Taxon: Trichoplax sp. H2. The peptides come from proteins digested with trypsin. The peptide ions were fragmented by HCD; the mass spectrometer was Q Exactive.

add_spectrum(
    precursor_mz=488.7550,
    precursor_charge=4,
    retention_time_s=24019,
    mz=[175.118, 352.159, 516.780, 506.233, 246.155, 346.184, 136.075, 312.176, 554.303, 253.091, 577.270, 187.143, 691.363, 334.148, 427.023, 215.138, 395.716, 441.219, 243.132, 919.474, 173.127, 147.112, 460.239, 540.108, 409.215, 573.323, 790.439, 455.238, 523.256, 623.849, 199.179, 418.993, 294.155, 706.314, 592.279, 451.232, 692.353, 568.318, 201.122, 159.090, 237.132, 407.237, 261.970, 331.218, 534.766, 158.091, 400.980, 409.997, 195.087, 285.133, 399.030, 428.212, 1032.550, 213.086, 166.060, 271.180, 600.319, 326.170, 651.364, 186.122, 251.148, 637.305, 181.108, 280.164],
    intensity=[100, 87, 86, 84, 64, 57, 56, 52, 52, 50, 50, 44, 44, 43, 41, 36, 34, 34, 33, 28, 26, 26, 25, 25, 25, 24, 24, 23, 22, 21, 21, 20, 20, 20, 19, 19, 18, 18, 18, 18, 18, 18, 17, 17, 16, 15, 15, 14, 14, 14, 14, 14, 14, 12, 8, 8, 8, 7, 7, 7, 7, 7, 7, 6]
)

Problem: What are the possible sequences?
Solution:
1. HDVPGAETLLEVHLEHR: firm, 99%

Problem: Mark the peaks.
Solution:
158.091: y1-NH3
175.118: y1
187.143: internal TL-CO
215.138: internal TL
237.132: internal VH
243.132: internal LE
251.148: internal HL
253.091: b2
312.176: y2
334.148: b3-H2O
346.184: y5^2
352.159: b3
395.716: y6^2
441.219: y3
451.232: y7-H2O^2
460.239: y7^2
506.233: b5
516.780: y8^2
554.303: y4
573.323: y9^2
577.270: b6
623.849: y10^2
691.363: y5
706.314: b7
790.439: y6
919.474: y7
1032.550: y8

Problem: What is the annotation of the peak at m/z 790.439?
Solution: m/z 790.439, ion y6, the last 6 residues (VHLEHR), charge 1+.

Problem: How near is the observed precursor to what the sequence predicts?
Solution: The mass error is -0.1 ppm, as the calculated m/z is 488.7551.

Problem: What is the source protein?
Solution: SH3 domain-containing protein (TRIADDRAFT_59818, B3S6I6, Trichoplax adhaerens), residues 1317 to 1333.

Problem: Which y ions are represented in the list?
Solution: y1, y2, y3, y4, y5, y6, y7, y8, y9 and y10.